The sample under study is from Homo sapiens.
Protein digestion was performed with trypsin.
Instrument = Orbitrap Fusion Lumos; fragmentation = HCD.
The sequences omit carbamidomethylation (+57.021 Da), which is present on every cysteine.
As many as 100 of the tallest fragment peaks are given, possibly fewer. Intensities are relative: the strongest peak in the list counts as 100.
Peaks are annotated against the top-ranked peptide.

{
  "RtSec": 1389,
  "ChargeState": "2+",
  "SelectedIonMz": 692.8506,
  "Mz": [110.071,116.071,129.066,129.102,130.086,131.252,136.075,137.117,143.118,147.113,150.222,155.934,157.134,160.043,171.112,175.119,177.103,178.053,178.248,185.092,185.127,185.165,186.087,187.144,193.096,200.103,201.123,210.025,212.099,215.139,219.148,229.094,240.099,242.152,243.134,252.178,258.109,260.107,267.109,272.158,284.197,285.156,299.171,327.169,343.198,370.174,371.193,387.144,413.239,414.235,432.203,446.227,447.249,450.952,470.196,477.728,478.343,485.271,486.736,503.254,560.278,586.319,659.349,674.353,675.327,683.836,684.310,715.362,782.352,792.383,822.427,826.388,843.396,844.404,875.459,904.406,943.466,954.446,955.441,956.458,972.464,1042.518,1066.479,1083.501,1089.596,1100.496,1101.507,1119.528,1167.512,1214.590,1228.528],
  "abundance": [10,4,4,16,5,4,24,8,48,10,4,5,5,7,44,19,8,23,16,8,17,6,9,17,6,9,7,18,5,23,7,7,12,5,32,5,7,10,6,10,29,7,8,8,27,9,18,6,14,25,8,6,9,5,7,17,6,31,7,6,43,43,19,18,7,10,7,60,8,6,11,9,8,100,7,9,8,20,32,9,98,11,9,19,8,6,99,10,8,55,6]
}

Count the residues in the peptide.
Residues: 13.

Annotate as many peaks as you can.
a(2) at 143.118, b(2) at 171.112, y(1) at 185.127, internal-LE-CO at 215.139, internal-EQ-H2O at 240.099, internal-LE at 243.134, internal-EQ at 258.109, y(2) at 272.158, b(3) at 284.197, y(3) at 343.198, internal-LEQ at 371.193, b(4) at 413.239, y(4) at 414.235, y(9)-H2O^2+ at 477.728, y(5) at 485.271, y(9)^2+ at 486.736, y(6) at 586.319, y(7) at 715.362, b(7)-NH3 at 782.352, y(8)-H2O at 826.388, y(8) at 844.404, b(9)-NH3 at 954.446, y(9)-NH3 at 955.441, y(9) at 972.464, y(10)-H2O at 1083.501, y(10) at 1101.507, y(11) at 1214.590

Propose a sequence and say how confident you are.
AVLEQEETAAASR[Label:13C(6)15N(4)] (confidence 0.99)

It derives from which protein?
Band 4.1-like protein 3 (EPB41L3, Q9Y2J2), residues 912 to 924.

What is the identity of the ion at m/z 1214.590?
The peak at m/z 1214.590 is assigned to y(11), which represents the last 11 residues (LEQEETAAASR), charge 1+.

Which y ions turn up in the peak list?
y1, y2, y3, y4, y5, y6, y7, y8, y9, y10 and y11.